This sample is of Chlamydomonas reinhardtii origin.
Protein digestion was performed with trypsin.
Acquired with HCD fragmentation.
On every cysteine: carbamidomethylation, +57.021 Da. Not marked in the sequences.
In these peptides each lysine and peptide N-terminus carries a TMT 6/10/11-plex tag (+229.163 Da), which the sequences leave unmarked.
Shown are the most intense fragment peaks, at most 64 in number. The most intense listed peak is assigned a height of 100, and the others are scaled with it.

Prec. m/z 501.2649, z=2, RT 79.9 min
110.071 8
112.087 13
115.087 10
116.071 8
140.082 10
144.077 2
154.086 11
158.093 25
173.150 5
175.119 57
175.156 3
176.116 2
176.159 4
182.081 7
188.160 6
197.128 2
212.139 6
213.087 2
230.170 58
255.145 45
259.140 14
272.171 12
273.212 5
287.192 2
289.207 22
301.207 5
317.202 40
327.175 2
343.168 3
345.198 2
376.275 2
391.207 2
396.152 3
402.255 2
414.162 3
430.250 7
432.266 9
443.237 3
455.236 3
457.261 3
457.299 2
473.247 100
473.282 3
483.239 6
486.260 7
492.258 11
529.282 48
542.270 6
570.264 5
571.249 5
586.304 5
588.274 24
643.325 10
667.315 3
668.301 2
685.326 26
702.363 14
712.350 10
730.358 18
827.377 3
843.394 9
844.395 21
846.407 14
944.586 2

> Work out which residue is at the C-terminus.
Residue: arginine (R).

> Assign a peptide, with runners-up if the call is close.
SPDGGSPR - 99%

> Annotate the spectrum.
112.087,imm R-NH3
158.093,y1-NH3+
175.119,y1+
213.087,int. PD
230.170,tag ion
255.145,y2-NH3+
272.171,y2+
289.207,a1+
317.202,b1+
343.168,y7++
414.162,int. PDGGS
455.236,y5-H2O+
473.247,y5+
492.258,precursor-H2O++
529.282,b3+
570.264,y6-H2O+
571.249,y6-NH3+
586.304,b4+
588.274,y6+
643.325,b5+
667.315,y7-H2O+
668.301,y7-NH3+
685.326,y7+
702.363,a6+
712.350,b6-H2O+
730.358,b6+

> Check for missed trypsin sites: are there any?
No site was missed.